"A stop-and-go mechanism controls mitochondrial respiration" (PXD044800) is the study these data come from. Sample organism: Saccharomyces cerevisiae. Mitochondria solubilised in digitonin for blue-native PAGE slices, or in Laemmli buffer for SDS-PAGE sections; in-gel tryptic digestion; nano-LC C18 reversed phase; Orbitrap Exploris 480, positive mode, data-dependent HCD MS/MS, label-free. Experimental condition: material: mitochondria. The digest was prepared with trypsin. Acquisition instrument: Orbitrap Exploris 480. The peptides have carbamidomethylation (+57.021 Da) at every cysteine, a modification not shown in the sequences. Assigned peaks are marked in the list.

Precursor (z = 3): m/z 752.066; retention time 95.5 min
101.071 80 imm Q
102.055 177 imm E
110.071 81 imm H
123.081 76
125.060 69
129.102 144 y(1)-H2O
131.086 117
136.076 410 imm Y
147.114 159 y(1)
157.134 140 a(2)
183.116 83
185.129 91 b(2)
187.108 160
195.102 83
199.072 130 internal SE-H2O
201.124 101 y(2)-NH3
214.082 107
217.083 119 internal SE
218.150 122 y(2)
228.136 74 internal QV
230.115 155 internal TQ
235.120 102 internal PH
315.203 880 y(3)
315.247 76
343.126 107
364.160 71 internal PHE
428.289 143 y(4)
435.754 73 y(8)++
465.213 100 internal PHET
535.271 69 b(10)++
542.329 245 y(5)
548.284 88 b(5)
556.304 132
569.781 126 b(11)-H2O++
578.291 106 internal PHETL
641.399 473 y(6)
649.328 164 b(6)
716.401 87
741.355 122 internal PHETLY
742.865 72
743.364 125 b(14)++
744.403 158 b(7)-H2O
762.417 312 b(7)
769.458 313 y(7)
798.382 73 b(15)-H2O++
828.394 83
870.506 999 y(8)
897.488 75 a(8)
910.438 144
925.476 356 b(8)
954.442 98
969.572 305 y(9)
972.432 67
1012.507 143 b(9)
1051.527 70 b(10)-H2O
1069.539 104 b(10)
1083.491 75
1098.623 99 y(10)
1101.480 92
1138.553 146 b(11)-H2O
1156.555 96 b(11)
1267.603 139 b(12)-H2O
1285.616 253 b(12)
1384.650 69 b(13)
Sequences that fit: {"ALPHETLYSGSEVTQVNLPAK": "90%"}
Modifications: none | Formula: C100H160N26O33 | Calculated mass: 2253.1641 Da | Intensity explained: 83% | Cleavages seen: 17 of 20 | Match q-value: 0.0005 | Cleavage: one end was not made by the enzyme | Residues whose order the peaks leave open: A1-L2, P3-E5